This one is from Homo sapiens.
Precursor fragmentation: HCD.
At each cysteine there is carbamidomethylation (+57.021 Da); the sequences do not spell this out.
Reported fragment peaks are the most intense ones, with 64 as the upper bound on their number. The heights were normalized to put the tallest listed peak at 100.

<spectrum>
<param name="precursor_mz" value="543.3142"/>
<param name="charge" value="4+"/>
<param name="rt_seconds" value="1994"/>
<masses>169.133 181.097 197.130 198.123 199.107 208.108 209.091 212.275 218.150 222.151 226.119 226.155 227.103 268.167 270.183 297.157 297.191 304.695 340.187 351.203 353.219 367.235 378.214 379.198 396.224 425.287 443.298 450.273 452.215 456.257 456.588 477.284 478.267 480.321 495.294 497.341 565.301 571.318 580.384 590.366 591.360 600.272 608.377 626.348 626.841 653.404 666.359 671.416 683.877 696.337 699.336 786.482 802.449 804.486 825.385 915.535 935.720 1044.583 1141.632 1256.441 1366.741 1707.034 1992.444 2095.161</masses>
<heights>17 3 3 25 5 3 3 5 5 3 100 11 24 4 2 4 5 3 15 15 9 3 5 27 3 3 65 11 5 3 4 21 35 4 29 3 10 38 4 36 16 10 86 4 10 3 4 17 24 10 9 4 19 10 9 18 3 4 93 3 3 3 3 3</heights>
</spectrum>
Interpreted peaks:
b(2)+	226.119
y(10)+	1141.632
b(6)+	608.377
y(4)+	443.298
y(10)++	571.318
b(6)-H2O+	590.366
b(5)-NH3+	478.267
b(5)+	495.294
b(4)-NH3+	379.198
a(2)+	198.123
PE internal	227.103
y(12)++	683.877
b(5)-H2O+	477.284
y(7)+	802.449
y(8)+	915.535
PV-CO internal	169.133
y(6)+	671.416
b(6)-NH3+	591.360
PEI internal	340.187
PK internal	226.155
y(11)-NH3++	626.841
PEIME internal	600.272
PQPEI internal	565.301
PQPEIM internal	696.337
PEIMEV internal	699.336
b(4)-H2O+	378.214
PQPE internal	452.215
PE-CO internal	199.107
PKA internal	297.191
y(2)+	218.150
y(11)-H2O++	626.348
PAVVL internal	480.321
y(9)+	1044.583
b(8)-H2O+	786.482
a(6)+	580.384
PAV internal	268.167
y(12)+++ 13C	456.588
b(3)+	297.157
b(4)+	396.224
b(2)-NH3+	209.091
PV internal	197.130
y(12)+	1366.741
y(4)-H2O+	425.287
PAVV internal	367.235
y(12)+++	456.257
y(6)-H2O+	653.404
y(4)++	222.151
b(2)-H2O+	208.108
AVV internal	270.183
Peptide matches:
1. QPAVVLPVPQPEIMEVPKAK (confidence 99%)
PTMs: none
Chemical formula: C100H168N24O27S
Theoretical neutral mass: 2169.2231 Da
Precursor mass error: +2.1 ppm
Explained intensity: 91%
Bond coverage: 13 of 19
Species: Homo sapiens
Precursor neutral mass: 2169.228 Da
Order not shown by the fragments: Q1-P2, P7-V8, P9-Q10, E15-V16, P17-K18, A19-K20